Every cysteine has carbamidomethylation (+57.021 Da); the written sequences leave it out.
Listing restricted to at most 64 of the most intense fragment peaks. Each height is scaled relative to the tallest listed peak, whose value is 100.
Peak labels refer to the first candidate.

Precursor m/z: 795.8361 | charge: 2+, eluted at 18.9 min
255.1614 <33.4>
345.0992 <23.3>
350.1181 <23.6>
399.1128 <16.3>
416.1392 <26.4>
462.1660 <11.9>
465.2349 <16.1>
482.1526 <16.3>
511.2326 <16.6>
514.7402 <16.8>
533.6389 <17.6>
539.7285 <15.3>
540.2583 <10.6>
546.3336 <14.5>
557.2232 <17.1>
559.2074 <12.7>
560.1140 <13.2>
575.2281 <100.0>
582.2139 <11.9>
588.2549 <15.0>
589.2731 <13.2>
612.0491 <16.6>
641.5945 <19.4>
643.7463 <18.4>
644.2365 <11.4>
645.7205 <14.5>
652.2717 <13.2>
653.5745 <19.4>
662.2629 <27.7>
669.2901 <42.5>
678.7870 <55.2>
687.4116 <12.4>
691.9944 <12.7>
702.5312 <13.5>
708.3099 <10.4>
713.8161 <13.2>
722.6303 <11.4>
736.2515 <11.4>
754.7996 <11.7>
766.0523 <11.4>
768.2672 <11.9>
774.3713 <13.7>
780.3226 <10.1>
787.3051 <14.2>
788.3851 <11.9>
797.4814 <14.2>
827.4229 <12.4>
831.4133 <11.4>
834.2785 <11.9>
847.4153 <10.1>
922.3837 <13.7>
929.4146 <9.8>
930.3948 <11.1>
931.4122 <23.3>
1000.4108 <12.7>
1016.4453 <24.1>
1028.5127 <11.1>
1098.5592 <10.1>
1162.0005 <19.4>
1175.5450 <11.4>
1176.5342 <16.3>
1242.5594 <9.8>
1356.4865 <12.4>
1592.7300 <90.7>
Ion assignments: b3 345.0992, y3 350.1181, b4-17 399.1128, b4 416.1392, y5-18 557.2232, y5 575.2281, b6-17 652.2717, y6 662.2629, b6 669.2901, b12^2 678.7870, y8 922.3837, b8 929.4146, b9 1016.4453, y10 1175.5450
Proposed peptide: DNDAPRPYSPQDSE - very strong
Modifications: none
Formula: C65H95N19O28
Theoretical neutral mass: 1589.6594 Da
Precursor error: -1.1 ppm
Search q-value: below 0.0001
Protein: DEAD-box RNA helicase-like protein (CCNA_01546, A0A0H3C896)
Peptide ends: one end was not made by the enzyme
Residues the ladder does not order: D1-D3, P5-R6, P7-Y8, P10-Q11, S13-E14

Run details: Sample organism: Caulobacter vibrioides NA1000. Enzyme: trypsin. Spectrometer: timsTOF Pro.